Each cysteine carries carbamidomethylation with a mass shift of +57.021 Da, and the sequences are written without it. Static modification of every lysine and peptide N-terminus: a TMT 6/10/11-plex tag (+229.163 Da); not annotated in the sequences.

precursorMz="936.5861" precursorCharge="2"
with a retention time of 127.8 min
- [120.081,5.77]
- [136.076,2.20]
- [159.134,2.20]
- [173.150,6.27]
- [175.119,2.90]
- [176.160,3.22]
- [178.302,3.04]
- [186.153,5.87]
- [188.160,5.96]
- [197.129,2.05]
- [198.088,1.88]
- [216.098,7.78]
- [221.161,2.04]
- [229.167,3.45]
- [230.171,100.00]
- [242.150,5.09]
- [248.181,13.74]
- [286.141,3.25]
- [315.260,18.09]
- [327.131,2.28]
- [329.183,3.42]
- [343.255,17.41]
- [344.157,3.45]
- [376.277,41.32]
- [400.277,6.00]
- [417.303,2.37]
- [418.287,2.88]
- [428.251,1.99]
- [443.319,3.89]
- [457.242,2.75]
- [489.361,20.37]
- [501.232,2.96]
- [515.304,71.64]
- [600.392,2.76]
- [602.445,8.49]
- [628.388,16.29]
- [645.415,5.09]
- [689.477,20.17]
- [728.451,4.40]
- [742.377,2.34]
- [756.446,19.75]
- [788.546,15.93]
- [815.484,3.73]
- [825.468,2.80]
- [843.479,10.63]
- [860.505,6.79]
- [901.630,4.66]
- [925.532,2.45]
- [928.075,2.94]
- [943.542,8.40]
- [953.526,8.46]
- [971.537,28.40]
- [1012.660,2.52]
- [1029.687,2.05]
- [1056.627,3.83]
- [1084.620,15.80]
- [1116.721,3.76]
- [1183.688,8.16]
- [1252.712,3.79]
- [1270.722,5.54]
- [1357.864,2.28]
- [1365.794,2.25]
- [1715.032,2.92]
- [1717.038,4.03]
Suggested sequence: IGDLQSQIVSLLK
Conf.: confident
PTMs: only the fixed ones; Formula: C79[13C]8H152N18[15N]2O24; Error: +4.2 ppm; Matched intensity: 84%; Bond coverage: 12 of 12; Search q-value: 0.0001; Source protein: Collagen alpha-3(VI) chain (Col6a3, E9PWQ3); Organism: Mus musculus; Stretches of unproven order: none
Annotated peaks: y_1 at 376.277 | y_2 at 489.361 | y_3 at 602.445 | y_4 at 689.477 | y_5 at 788.546 | y_6 at 901.630 | y_7 at 1029.687 | y_8 at 1116.721 | y_10 at 1357.864 | b_1 at 343.255 | b_2 at 400.277 | b_3 at 515.304 | b_4 at 628.388 | b_5 at 756.446 | b_6 at 843.479 | b_7 at 971.537 | b_8 at 1084.620 | b_9 at 1183.688 | b_10 at 1270.722 | y_7-NH3 at 1012.660 | b_6-H2O at 825.468 | b_7-H2O at 953.526 | b_10-H2O at 1252.712 | b_11-H2O at 1365.794 | a_1 at 315.260 | a_4 at 600.392 | a_5 at 728.451 | a_6 at 815.484 | a_7 at 943.542 | a_8 at 1056.627 | prec-NH3²⁺ at 928.075 | int QS-H2O at 198.088 | int QS at 216.098 | int LQ at 242.150 | int GDL at 286.141 | int LQS at 329.183 | int QSQ at 344.157 | int SQIV at 428.251 | int LQSQ at 457.242 | intact tag at 230.171

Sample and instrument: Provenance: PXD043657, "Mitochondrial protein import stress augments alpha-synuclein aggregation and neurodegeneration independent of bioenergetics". Taxon: Mus musculus. The sample: material: spinal cord, Triton X-100 insoluble fraction; extract: 0.5% Triton X-100 insoluble fraction. Protein cleavage by trypsin. MS used: Orbitrap Fusion Lumos.